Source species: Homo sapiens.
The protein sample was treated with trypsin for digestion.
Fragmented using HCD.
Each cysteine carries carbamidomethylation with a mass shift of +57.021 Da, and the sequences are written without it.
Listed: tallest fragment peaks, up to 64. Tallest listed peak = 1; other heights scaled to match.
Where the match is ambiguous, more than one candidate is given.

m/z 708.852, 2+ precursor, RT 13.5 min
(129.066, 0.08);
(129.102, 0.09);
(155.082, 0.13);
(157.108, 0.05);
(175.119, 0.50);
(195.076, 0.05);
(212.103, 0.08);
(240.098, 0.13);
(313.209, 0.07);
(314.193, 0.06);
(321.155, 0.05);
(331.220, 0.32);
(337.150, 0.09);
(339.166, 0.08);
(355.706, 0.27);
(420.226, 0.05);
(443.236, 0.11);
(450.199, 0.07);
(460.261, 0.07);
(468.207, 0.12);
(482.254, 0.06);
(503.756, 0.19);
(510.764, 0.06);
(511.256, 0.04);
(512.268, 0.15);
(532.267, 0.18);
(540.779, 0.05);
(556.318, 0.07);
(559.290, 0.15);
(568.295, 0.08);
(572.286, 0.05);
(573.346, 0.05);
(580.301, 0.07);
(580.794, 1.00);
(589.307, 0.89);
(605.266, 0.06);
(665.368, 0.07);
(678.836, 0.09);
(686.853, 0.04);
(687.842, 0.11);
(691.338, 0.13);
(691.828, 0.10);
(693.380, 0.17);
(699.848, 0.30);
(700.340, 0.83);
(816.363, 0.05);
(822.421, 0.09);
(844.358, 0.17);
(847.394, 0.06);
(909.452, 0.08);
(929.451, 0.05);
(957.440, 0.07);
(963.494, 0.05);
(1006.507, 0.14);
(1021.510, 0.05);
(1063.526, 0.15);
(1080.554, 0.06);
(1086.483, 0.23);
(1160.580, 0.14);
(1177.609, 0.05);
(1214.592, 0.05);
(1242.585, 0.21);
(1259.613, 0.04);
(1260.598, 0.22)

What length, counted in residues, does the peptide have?
It has 12 residues.

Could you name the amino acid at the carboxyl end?
That is arginine (R).

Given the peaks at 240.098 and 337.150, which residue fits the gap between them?
That is a gap of 97.052, so it matches proline (P) (residue mass 97.053).

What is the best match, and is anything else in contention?
[Gln->pyro-Glu]-QQPGPSEHIERR
Confidence: very strong, 99%

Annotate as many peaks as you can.
y1+ at 175.12; y2+ at 331.22; y3+ at 460.26; y4+ at 573.35; y6++ at 420.23; y8++ at 512.27; y9+ at 1080.55; y9++ at 540.78; y10+ at 1177.61; y10++ at 589.31; b2+ at 240.10; b3+ at 337.15; b8+ at 844.36; b9+ at 957.44; b10+ at 1086.48; b11+ at 1242.59; y1-H2O+ at 157.11; y2-H2O+ at 313.21; y2-NH3+ at 314.19; y3-NH3+ at 443.24; y4-NH3+ at 556.32; y5-NH3+ at 693.38; y6-NH3+ at 822.42; y7-NH3+ at 909.45; y8-NH3+ at 1006.51; y8-NH3++ at 503.76; y9-NH3+ at 1063.53; y9-NH3++ at 532.27; y10-NH3+ at 1160.58; y10-H2O++ at 580.30; y10-NH3++ at 580.79; a2+ at 212.10; a8+ at 816.36; a9+ at 929.45; a11+ at 1214.59; precursor-H2O++ at 699.85; precursor-NH3++ at 700.34; int. PG at 155.08; int. PGPS at 339.17; int. PGPSE at 468.21; int. PGPSEH at 605.27

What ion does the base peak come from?
The peak at m/z 580.794 is y10-NH3++: the last 10 residues (PGPSEHIERR), charge 2+ after loss of ammonia.

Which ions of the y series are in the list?
y1, y2, y3, y4, y6, y8, y9 and y10.